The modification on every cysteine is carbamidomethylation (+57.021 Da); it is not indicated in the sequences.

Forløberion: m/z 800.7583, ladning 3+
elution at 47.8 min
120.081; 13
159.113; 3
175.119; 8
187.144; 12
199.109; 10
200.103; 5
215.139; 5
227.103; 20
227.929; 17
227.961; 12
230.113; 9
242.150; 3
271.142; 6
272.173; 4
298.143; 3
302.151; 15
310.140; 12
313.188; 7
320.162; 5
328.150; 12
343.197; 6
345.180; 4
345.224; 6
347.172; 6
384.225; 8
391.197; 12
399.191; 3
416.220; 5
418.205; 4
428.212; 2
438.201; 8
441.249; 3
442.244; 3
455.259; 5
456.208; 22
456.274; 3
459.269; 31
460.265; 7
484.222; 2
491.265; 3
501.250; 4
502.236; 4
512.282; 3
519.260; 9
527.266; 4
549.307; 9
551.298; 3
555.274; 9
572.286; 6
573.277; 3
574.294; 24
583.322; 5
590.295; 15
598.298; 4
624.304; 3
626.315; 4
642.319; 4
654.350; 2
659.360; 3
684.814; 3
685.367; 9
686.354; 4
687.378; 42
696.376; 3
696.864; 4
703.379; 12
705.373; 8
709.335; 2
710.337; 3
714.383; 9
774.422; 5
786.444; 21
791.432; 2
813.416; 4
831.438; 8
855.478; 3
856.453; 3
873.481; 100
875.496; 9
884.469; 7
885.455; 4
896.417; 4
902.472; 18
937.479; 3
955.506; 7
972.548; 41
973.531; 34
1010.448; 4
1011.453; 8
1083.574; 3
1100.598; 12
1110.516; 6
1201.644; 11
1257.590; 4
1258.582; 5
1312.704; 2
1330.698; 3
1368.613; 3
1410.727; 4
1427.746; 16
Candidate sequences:
  ATFAQALQAAPETQVSVLDNGLR (99%)
PTMs: none | Matched intensity: 72% | Cleavages seen: 19 of 22 | Protein: Cytochrome b-c1 complex subunit 1, mitochondrial (LOC101719627, G5AVL7) | Location: 36-58 | Precursor neutral mass: 2399.253 Da | Order taken from the database: A1-F3, G21-L22
Ions assigned:
120.081  imm(F)
175.119  y1
199.109  internal PE-CO
200.103  internal AQ
227.103  internal PE
230.113  internal TQ
242.150  internal LQ
271.142  internal AQA
298.143  internal APE
302.151  b3-H2O
310.140  internal PET-H2O
313.188  internal QAL
320.162  b3
328.150  internal PET
345.224  y3
347.172  internal FAQ
384.225  internal AQAL
391.197  b4
441.249  internal QALQ
442.244  y4-NH3
456.208  internal PETQ
459.269  y4
491.265  a5
501.250  b5-H2O
502.236  b5-NH3
519.260  b5
555.274  internal PETQV
572.286  b6-H2O
574.294  y5
590.295  b6
685.367  b7-H2O
686.354  b7-NH3
687.378  y6
703.379  b7
705.373  y13-H2O^2+
714.383  y13^2+
786.444  y7
813.416  b8-H2O
831.438  b8
855.478  y8-H2O
856.453  y8-NH3
873.481  y8
884.469  b9-H2O
885.455  b9-NH3
902.472  b9
955.506  b10-H2O
972.548  y9
1083.574  y10-NH3
1100.598  y10
1201.644  y11
1312.704  y12-H2O
1330.698  y12
1427.746  y13

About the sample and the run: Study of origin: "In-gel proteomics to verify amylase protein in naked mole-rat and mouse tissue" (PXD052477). Species in the dataset: Mus musculus and Heterocephalus glaber. Sample details: extract: in-gel tryptic digest. The sample was digested using trypsin. Mass spectrometer Orbitrap Exploris 480, fragmentation HCD.